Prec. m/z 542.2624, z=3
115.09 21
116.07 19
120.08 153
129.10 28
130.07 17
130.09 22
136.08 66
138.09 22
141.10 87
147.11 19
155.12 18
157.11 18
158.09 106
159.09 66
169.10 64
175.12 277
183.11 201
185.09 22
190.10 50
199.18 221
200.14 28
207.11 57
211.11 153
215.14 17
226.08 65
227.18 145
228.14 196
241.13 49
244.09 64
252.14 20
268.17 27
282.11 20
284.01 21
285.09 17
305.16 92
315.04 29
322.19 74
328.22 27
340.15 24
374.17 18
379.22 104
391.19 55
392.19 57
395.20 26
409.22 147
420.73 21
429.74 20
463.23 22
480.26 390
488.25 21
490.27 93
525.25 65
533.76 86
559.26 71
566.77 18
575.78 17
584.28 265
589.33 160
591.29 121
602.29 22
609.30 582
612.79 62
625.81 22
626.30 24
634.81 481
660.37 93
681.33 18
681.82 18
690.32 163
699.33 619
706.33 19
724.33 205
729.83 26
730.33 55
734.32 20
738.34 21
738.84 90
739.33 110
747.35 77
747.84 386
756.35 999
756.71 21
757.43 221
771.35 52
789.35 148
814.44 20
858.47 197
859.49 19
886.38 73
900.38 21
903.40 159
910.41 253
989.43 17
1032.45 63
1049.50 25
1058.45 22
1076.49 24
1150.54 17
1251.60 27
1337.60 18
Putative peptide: INETTRWDEASFR (confidence 99%)
Modified residues: none
Monoisotopic mass: 1623.7641 Da
Precursor mass error: +0.8 ppm
Matched intensity: 65%
Bonds covered: 12 of 12
Taxon: Homo sapiens
Precursor neutral mass: 1623.765 Da
Identified fragments:
Imm-F: 120.08
y(1)-H2O: 157.11
y(1)-NH3: 158.09
Imm-W: 159.09
y(1): 175.12
a(2): 200.14
b(2)-NH3: 211.11
int NE-H2O: 226.08
b(2): 228.14
int NE: 244.09
y(2)-NH3: 305.16
y(2): 322.19
b(3)-NH3: 340.15
y(3)-NH3: 392.19
y(3): 409.22
y(4)-NH3: 463.23
y(4): 480.26
int ETTR: 488.25
y(8)-NH3++: 525.25
y(8)++: 533.76
int TRWD: 559.26
y(9)++: 584.28
y(5)-H2O: 591.29
y(5): 609.30
y(10)-H2O++: 625.81
y(10)-NH3++: 626.30
y(10)++: 634.81
y(11)-H2O++: 690.32
y(11)++: 699.33
y(6): 724.33
y(12)-H2O++: 747.35
y(12)-NH3++: 747.84
y(12)++: 756.35
y(7): 910.41
y(8)-NH3: 1049.50
y(9)-NH3: 1150.54

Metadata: The sample was obtained from Homo sapiens. Digest: trypsin. Peptides were fragmented with HCD.